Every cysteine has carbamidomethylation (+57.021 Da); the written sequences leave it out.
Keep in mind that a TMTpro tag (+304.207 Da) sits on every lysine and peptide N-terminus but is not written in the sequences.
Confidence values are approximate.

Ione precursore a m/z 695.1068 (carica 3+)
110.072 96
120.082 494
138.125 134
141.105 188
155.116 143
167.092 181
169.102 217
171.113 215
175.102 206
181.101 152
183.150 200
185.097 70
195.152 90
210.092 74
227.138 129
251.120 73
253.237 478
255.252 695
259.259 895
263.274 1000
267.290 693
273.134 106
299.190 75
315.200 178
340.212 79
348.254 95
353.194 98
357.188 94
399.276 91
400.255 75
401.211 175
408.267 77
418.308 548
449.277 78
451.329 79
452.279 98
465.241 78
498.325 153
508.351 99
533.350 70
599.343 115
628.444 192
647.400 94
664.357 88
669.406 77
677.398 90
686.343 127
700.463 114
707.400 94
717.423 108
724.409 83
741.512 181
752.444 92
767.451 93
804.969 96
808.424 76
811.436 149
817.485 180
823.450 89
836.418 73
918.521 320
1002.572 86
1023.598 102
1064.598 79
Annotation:
  817.49 y7
  918.52 y8 +T
  628.44 b3 +LPI
  741.51 b4 +L
ID: LPILPTLLTTLEVSLR (probable)
Mods: only the fixed ones
Mass error: -0.1 ppm
Intensity explained: 8%
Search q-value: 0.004
Measured neutral mass: 2082.299 Da

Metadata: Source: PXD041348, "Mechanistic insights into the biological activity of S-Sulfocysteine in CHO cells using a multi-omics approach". The material is from Cricetulus griseus. The study examines how S-sulfocysteine, a cysteine derivative used in feeds, is taken up and metabolized by antibody-producing CHO-K1 GS cells during a fed-batch process. Cells fed cysteine or S-sulfocysteine were sampled over culture days for metabolomics and TMT-based proteomics. These runs are high-pH fractions of one TMT-multiplexed day-10 proteome sample. Sample details: run type: fraction series; strain: CHO-K1 GS; material: cells; extract: tryptic peptides, high pH reversed-phase fraction; fraction: fraction 4. Digestion: trypsin. The data come from timsTOF Pro.